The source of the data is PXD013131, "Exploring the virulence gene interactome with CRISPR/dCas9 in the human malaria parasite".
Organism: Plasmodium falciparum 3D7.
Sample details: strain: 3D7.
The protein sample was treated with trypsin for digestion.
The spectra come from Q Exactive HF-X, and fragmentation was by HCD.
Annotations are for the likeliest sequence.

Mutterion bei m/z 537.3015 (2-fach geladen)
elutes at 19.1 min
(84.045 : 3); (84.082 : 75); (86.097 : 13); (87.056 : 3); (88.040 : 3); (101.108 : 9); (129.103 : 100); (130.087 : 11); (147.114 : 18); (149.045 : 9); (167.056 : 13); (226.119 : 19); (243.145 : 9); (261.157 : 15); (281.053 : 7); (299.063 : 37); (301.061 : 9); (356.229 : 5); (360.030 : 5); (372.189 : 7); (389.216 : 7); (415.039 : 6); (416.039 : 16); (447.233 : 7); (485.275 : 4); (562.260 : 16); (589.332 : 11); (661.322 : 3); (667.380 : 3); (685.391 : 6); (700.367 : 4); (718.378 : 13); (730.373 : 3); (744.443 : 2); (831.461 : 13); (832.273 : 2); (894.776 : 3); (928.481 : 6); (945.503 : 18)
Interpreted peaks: 84.045 imm(E-H2O) | 84.082 imm(K-NH3) | 86.097 imm(L/I) | 87.056 imm(N) | 101.108 a1 | 129.103 y1-H2O | 130.087 y1-NH3 | 147.114 y1 | 226.119 b2-NH3 | 243.145 b2 | 261.157 y2 | 356.229 b3 | 372.189 y3-NH3 | 389.216 y3 | 485.275 b4 | 589.332 y5 | 667.380 b6-H2O | 685.391 b6 | 700.367 y6-H2O | 718.378 y6 | 831.461 y7 | 928.481 y8-NH3 | 945.503 y8
Interpretation: KNIESIQNK, 0.99
Backbone bonds with an ion: 7 of 8
Neutral mass: 1072.588 Da
Order not shown by the fragments: S5-I6